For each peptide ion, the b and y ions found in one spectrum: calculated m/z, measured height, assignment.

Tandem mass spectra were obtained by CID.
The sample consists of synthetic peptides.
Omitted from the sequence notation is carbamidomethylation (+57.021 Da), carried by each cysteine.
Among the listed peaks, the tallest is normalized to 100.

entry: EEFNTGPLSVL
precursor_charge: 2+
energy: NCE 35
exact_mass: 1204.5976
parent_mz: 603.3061
mz: [231.170,259.092,318.202,406.161,431.286,520.204,585.361,621.251,678.273,686.408,775.326,800.451,888.410,947.520,975.442,1074.510,1076.562]
intensity: [7,3,22,10,3,51,100,26,12,13,1,13,40,1,16,20,1]
ann: ["y2","b2","y3","b3","y4","b4","y6","b5","b6","y7","b7","y8","b8","y9","b9","b10","y10"]

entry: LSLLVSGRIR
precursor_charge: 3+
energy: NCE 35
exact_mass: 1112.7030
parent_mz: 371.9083
mz: [175.119,201.123,251.166,288.203,294.682,314.207,344.217,400.759,413.761,427.292,444.304,457.301,470.303,500.817,501.326,526.360,588.358,613.392,670.413,687.426,800.510,826.515]
intensity: [1,11,1,1,2,1,12,24,1,1,1,100,1,35,19,1,1,1,1,1,1,1]
ann: ["y1","b2","y4++","y2","y5++","b3","y6++","y7++","b8++","b4","y3","y8++","b9++","y9++","y4","b5","y5","b6","b7","y6","y7","b8"]

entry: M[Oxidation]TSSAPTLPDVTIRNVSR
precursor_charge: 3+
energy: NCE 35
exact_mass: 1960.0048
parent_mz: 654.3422
mz: [181.113,238.135,249.090,262.151,316.185,336.122,361.219,423.154,423.251,472.785,475.262,494.192,530.299,578.825,591.244,631.363,635.367,685.891,692.292,734.418,744.448,769.936,800.904,805.376,813.452,845.495,850.438,856.968,893.954,902.429,907.492,944.564,1017.456,1059.591,1116.524,1156.643,1217.572,1467.828,1538.865]
intensity: [1,1,6,1,1,1,1,1,1,4,1,3,1,8,1,1,3,2,1,100,1,18,1,1,40,1,1,22,1,1,3,1,1,1,1,1,1,1,1]
ann: ["y3++","y4++","b2","y2","y5++","b3","y3","b4","y7++","y8++","y4","b5","y9++","y10++","b6","y5","y11++","y12++","b7","y13++","y6","y14++","b15++","b8","y15++","y7","b16++","y16++","b17++","b9","y17++","y8","b10","y9","b11","y10","b12","y13","y14"]

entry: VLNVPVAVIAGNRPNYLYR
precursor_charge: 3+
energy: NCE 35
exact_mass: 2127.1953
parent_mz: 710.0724
mz: [213.160,226.137,327.203,338.182,413.216,426.271,451.266,491.267,523.324,548.288,576.799,612.318,614.330,622.392,652.396,668.860,693.429,700.922,718.394,728.373,753.912,792.498,803.447,825.425,851.973,901.507,905.582,958.529,976.619,977.549,981.526,1015.071,1033.641,1095.569,1147.683,1152.591,1303.784,1336.712]
intensity: [1,1,7,1,1,8,1,1,1,1,1,1,1,1,1,1,1,2,1,1,1,1,1,1,100,8,1,51,1,1,1,2,1,1,1,1,1,1]
ann: ["b2","y3++","b3","y2","y6++","b4","y3","y7++","b5","y8++","y9++","y10++","y4","b6","b13++","y11++","b7","b14++","y12++","y5","y13++","b8","y14++","y6","y15++","y16++","b9","y17++","b10","b18++","y7","y18++","b11","y8","b12","y9","b13","y11"]

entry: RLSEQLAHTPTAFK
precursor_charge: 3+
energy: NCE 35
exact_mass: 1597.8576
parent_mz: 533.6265
mz: [147.113,147.594,179.116,183.113,233.637,270.192,282.163,294.181,307.666,357.224,364.208,365.218,399.727,401.216,436.735,466.266,486.267,493.277,518.780,557.306,563.319,567.307,614.326,617.831,621.828,653.349,664.366,665.344,726.883,727.410,798.447,801.425,872.462,935.506,985.547,1036.553,1113.605,1234.654,1305.691]
intensity: [1,1,3,1,1,7,1,13,10,4,13,6,6,37,8,4,30,6,62,8,67,2,72,23,3,31,67,24,46,100,100,61,16,7,2,12,1,1,1]
ann: ["y1","y2++","b3++","y3++","y4++","b2","y5++","y2","b5++","b3","b6++","y3","b7++","y7++","y8++","y4","b4","y9++","b9++","y10++","y5","b10++","b5","b11++","y11++","b12++","y6","y12++","b13++","b6","b7","y7","y8","b8","y9","b9","y10","b11","b12"]

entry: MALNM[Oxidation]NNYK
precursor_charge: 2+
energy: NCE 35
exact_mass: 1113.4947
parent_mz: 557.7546
mz: [203.085,310.176,316.169,343.152,400.174,424.219,430.212,456.716,492.234,538.262,577.247,685.297,691.290,799.340,805.333,912.424,968.396,983.461]
intensity: [20,11,19,1,5,8,5,100,18,14,3,23,2,72,4,50,7,15]
ann: ["b2","y2","b3","y5++","y6++","y3","b4","y7++","y8++","y4","b5","y5","b6","y6","b7","y7","b8","y8"]

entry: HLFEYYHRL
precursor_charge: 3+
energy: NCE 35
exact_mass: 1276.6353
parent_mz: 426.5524
mz: [126.079,132.102,213.135,251.150,264.134,288.203,294.666,345.666,376.198,398.219,425.262,427.198,440.719,495.727,514.253,527.261,570.795,573.778,588.325,690.325,751.389,853.388,880.431,990.447,1027.500]
intensity: [1,2,24,45,1,28,78,1,48,16,1,1,6,12,100,80,51,7,71,65,19,8,6,1,1]
ann: ["b2++","y1","y3++","b2","b4++","y2","y4++","b5++","y5++","b3","y3","b6++","y6++","b7++","y7++","b4","y8++","b8++","y4","b5","y5","b6","y6","b7","y7"]

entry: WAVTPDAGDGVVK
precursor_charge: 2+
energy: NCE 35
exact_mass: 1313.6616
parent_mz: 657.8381
mz: [246.181,258.124,345.250,357.192,402.271,429.222,458.240,479.746,517.298,529.280,555.293,564.798,574.320,645.357,670.320,741.357,760.384,798.378,857.436,913.405,958.484,970.427,1057.552,1069.495,1128.589,1168.563]
intensity: [1,27,1,18,3,7,23,4,1,3,1,1,3,3,1,1,2,1,100,2,66,1,41,2,4,3]
ann: ["y2","b2","y3","b3","y4","y9++","b4","y10++","y5","y11++","b5","y12++","y6","y7","b6","b7","y8","b8","y9","b9","y10","b10","y11","b11","y12","b12"]

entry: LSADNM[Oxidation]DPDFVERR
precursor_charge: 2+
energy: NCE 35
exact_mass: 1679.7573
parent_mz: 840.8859
mz: [272.160,331.220,387.187,459.743,501.230,517.257,559.331,590.774,647.796,705.309,706.399,740.828,763.293,784.344,821.426,860.345,918.479,975.372,1033.506,1122.441,1221.509,1350.552,1409.611,1480.649,1506.653]
intensity: [1,5,1,31,2,1,1,1,51,2,29,1,55,2,2,4,100,14,1,1,1,3,1,1,2]
ann: ["b3","y2","b4","y7++","b5","y8++","y4","y9++","y10++","y11++","y5","y12++","b7","y13++","y6","b8","y7","b9","y8","b10","b11","b12","y11","y12","b13"]

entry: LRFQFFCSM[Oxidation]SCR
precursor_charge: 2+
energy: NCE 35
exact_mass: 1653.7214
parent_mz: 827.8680
mz: [270.192,335.150,417.261,420.232,422.182,482.178,500.247,543.763,545.319,555.712,569.217,617.281,619.741,656.249,660.797,692.388,693.275,740.812,771.326,816.280,839.456,963.348,999.487,1086.519,1110.417,1233.554,1238.475,1320.586,1385.544,1480.617]
intensity: [8,7,4,1,7,3,7,9,12,3,7,4,3,9,2,100,36,8,13,26,23,28,23,11,18,11,7,4,28,15]
ann: ["b2","y2","b3","b6++","y3","y7++","b7++","b8++","b4","y8++","y4","b9++","y9++","y5","b10++","b5","y10++","b11++","y11++","y6","b6","y7","b7","b8","y8","b9","y9","b10","y10","b11"]

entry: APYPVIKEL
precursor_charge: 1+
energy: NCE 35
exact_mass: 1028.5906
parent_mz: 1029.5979
mz: [332.160,389.239,429.213,502.324,528.282,601.392,641.366,698.445,769.461,861.508,898.503,958.561]
intensity: [3,10,5,9,21,7,55,100,44,24,56,4]
ann: ["b3","y3","b4","y4","b5","y5","b6","y6","b7","y7","b8","y8"]

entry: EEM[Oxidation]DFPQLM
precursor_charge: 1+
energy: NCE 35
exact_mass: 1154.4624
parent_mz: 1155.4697
mz: [391.201,406.128,488.254,521.155,635.322,668.223,750.349,765.276,893.335,897.384,1006.419,1026.427]
intensity: [1,1,100,3,9,16,2,2,12,5,89,1]
ann: ["y3","b3","y4","b4","y5","b5","y6","b6","b7","y7","b8","y8"]